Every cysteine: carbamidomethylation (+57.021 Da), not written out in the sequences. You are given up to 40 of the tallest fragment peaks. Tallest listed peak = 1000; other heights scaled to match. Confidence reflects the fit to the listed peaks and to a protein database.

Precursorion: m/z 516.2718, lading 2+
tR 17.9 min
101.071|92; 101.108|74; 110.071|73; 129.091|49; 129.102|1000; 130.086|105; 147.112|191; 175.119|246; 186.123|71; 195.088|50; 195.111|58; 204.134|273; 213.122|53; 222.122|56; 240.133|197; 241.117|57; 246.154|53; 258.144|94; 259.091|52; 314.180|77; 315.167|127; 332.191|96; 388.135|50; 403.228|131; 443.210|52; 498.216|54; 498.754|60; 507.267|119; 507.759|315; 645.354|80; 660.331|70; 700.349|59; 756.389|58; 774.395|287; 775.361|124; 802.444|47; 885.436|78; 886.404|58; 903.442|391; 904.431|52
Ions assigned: 147.112 [y1], 204.134 [y2], 332.191 [y3], 403.228 [y4], 645.354 [y6], 774.395 [y7], 903.442 [y8], 258.144 [b2], 700.349 [b6], 885.436 [b8], 129.102 [y1-H2O], 130.086 [y1-NH3], 186.123 [y2-H2O], 314.180 [y6-H2O^2], 756.389 [y7-H2O], 886.404 [y8-NH3], 240.133 [b2-H2O], 241.117 [b2-NH3], 498.216 [b4-H2O], 101.108 [a1], 507.267 [prec-H2O^2], 507.759 [prec-NH3^2], 259.091 [internal EE], 388.135 [internal EEE], 443.210 [internal EELA], 101.071 [imm Q]
Call: KEEELAQGK
Probability correct: 0.99
Modifications: none
Mass error: -0.4 ppm
Matched intensity: 79%
Bond coverage: 7 of 8
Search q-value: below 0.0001
Protein: Periplakin (Ppl, G5E898)
Species: Mus musculus
Order not shown by the fragments: E4-L5

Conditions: Species of origin: Mus musculus. Sample conditions: genotype: wild type; material: lung; extract: integral membrane fraction (carbonate-extracted); time: adult. Proteolysis: trypsin.